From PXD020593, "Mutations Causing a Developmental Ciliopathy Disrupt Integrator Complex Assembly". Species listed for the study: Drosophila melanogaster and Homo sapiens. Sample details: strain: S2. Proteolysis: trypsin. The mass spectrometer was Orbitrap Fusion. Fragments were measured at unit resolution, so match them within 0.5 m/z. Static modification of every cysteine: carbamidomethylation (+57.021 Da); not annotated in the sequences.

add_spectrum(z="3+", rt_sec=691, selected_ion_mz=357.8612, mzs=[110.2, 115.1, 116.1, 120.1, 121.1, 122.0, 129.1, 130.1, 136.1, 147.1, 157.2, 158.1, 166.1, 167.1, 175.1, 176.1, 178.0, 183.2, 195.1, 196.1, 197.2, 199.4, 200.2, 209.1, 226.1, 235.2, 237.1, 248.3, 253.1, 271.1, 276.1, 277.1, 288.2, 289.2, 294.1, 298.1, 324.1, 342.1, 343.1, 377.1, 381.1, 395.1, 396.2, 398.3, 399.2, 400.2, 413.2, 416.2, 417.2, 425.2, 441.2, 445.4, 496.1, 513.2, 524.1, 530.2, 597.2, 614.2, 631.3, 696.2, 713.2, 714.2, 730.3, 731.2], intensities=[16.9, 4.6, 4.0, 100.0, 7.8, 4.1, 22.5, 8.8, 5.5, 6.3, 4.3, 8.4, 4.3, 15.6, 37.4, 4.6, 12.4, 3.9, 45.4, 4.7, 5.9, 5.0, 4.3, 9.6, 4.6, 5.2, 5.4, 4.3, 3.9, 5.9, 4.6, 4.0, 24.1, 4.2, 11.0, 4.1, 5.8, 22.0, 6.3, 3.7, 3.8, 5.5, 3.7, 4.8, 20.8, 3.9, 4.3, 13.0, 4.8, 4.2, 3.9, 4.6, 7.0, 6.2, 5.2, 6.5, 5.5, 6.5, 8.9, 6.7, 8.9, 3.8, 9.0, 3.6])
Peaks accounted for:
110.2: Imm-H
120.1: Imm-F
158.1: y(1)-NH3
175.1: y(1)
209.1: y(3)++
288.2: y(2)
324.1: b(3)-H2O
342.1: b(3)
398.3: y(3)-H2O
399.2: y(3)-NH3
400.2: y(3)-NH3 isotope
416.2: y(3)
417.2: y(3) isotope
441.2: b(4)
530.2: y(4)
631.3: y(5)
730.3: y(6)
731.2: y(6) isotope
Sequences that fit:
  FGHVTNQLR (firm, 99%)
Modifications: none
Elemental formula: C47H74N16O13
Calculated mass: 1070.5621 Da
Matched intensity: 49%
Backbone bonds with an ion: 6 of 8
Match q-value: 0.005
Neutral mass: 1070.562 Da
Order not shown by the fragments: F1-H3